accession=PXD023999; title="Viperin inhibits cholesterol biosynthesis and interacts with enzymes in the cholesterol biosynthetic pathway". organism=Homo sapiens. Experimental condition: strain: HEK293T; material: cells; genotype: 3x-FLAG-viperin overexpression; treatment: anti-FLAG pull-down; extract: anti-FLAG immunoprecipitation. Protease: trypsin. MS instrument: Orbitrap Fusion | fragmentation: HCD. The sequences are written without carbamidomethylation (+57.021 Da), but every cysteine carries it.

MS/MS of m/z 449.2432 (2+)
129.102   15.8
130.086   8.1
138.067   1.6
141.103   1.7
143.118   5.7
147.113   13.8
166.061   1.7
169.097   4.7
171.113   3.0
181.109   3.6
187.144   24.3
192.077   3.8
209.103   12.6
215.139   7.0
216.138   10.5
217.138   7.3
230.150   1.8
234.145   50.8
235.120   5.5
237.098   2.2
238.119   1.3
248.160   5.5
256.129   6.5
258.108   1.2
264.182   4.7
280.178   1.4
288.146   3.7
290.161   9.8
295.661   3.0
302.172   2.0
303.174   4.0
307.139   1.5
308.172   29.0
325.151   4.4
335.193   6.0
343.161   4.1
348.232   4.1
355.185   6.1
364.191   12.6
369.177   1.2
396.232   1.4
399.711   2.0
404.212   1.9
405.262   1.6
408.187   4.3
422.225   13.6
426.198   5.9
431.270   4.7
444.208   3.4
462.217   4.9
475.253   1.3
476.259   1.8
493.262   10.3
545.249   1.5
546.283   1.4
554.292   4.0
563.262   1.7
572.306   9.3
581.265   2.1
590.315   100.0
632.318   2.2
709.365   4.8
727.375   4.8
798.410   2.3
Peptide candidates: {"VAHATAAEK": 0.95}
Elemental formula: C38H64N12O13; Theoretical neutral mass: 896.4716 Da; Mass error: +0.3 ppm; Intensity explained: 51%; Bond coverage: 4 of 8; Species: Homo sapiens; Residues the ladder does not order: A4-E8
Peak assignments: 590.315 y6, 308.172 b3, 129.102 y1-H2O, 147.113 y1, 364.191 y7++, 209.103 int(AH), 290.161 b3-H2O, 572.306 y6-H2O, 130.086 y1-NH3, 355.185 y7-H2O++, 143.118 a2, 709.365 y7-H2O, 727.375 y7, 181.109 int(AH-CO), 295.661 y6++, 171.113 b2, 798.410 y8, 399.711 y8++, 280.178 a3